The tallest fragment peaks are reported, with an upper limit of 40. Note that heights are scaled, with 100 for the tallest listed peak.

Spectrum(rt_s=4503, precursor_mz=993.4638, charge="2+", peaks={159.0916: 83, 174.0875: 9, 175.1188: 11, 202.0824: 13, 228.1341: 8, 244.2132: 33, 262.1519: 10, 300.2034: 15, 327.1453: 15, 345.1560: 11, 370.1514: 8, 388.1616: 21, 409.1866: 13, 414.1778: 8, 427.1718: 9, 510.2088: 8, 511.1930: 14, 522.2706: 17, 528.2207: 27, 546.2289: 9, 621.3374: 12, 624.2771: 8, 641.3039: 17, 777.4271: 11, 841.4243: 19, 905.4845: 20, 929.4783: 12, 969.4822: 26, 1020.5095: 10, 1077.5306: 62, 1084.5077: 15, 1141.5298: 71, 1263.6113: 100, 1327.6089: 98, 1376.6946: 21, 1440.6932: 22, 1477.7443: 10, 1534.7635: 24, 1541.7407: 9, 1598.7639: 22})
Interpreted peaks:
* 175.12 = y1
* 262.15 = y2
* 409.19 = y3
* 522.27 = y4
* 621.34 = y5
* 841.42 = y7
* 969.48 = y8
* 1084.51 = y9
* 1141.53 = y10
* 1327.61 = y11
* 1440.69 = y12
* 1541.74 = y13
* 1598.76 = y14
* 202.08 = b2
* 388.16 = b3
* 546.23 = b5
* 777.43 = y7-CH4SO
* 905.48 = y8-CH4SO
* 1020.51 = y9-CH4SO
* 1077.53 = y10-CH4SO
* 1263.61 = y11-CH4SO
* 1376.69 = y12-CH4SO
* 1477.74 = y13-CH4SO
* 1534.76 = y14-CH4SO
* 370.15 = b3-H2O
* 427.17 = b4-H2O
* 528.22 = b5-H2O
* 641.30 = b6-H2O
* 174.09 = a2
* 327.15 = int(WGT-H2O)
* 345.16 = int(WGT)
* 159.09 = immonium W
Interpretation: NSWGTIWGDQGYVLM[+15.9949]SR
Conf.: near certain
Modified residues: oxidation on M15
Calculated monoisotopic mass: 1984.9101 Da
Error: +1.5 ppm
Matched intensity: 89%
Backbone bonds with an ion: 14 of 16
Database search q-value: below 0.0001
Protein match: Cysteine proteinase, putative (EHI_168240, A0A8U0WQ39)

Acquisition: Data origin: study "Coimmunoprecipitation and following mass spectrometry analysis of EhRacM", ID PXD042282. Organism: Entamoeba histolytica HM-1:IMSS. The sample: strain: HM-1:IMSS; material: trophozoites; genotype: empty vector (pEhEx-HA mock); treatment: DSP crosslinking; medium: BIS medium; extract: anti-HA co-immunoprecipitation eluate. Protease: trypsin. The instrument in this experiment was Orbitrap Fusion Lumos.